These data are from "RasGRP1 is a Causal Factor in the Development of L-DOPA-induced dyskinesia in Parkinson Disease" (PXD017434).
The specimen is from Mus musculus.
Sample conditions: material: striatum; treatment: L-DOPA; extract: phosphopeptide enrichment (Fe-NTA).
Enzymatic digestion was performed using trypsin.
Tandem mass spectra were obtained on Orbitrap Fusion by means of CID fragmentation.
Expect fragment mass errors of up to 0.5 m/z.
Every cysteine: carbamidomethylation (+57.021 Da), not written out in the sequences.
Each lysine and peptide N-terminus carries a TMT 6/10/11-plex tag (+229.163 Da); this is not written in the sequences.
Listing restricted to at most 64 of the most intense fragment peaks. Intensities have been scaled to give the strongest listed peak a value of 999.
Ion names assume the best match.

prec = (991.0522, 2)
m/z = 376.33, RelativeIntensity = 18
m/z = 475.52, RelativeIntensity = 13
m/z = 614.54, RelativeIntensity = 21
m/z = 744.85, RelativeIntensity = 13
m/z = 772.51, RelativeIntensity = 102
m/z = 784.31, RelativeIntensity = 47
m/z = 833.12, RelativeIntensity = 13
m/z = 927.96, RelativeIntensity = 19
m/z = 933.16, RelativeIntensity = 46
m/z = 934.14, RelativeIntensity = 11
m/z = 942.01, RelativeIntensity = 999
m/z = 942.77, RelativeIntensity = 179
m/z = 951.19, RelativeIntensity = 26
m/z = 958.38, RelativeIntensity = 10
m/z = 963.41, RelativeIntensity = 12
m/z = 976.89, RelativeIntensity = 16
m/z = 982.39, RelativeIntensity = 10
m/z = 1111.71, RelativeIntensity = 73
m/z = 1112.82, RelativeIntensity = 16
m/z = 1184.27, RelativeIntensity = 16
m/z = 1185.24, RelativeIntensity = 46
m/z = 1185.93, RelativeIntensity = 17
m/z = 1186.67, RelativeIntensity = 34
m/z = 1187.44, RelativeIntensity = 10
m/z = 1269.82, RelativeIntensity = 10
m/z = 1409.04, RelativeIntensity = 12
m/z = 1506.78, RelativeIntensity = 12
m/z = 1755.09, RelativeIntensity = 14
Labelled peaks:
m/z 376.33: y1
m/z 772.51: y5
m/z 614.54: b4
m/z 1506.78: b10
m/z 1269.82: y8-H3PO4
m/z 1111.71: b7-H3PO4
m/z 942.01: prec-H3PO4^2+
m/z 1112.82: b7-H3PO4 isotope
Putative peptide: SPAEAKS(+79.97)PAEVK (99%)
Mods: phosphorylation on S7
Molecular formula: C76[13C]12H149N17[15N]3O28P
Calculated mass: 1980.0901 Da
Intensity explained: 69%
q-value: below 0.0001
Protein: Neurofilament heavy polypeptide (Nefh, P19246)
Organism: Mus musculus
Neutral mass: 1980.090 Da
Order not fixed by the main ion series: S1-E4, A5-S7, P8-E10